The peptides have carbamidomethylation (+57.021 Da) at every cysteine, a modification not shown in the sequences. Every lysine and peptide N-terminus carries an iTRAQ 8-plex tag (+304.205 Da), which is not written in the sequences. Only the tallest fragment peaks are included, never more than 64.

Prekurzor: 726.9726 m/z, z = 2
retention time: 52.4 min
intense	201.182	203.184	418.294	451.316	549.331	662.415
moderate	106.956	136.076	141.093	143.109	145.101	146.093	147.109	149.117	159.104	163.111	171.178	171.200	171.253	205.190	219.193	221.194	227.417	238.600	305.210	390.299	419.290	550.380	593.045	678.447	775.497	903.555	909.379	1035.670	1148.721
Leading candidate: LMLLQVK
Probability correct: 0.99
Modifications: only the fixed ones; Chemical formula: C53[13C]14H121N15[15N]2O15S; Theoretical neutral mass: 1451.9359 Da; Bond coverage: 6 of 6; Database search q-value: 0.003; Measured neutral mass: 1451.931 Da
Fragment ions:
451.32  y1
550.38  y2
678.45  y3
418.29  b1
549.33  b2
662.42  b3
775.50  b4
903.56  b5
390.30  a1
305.21  cleaved tag

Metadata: The sample was taken from Capra hircus. Proteins were digested with trypsin. Acquisition was done on Q Exactive HF.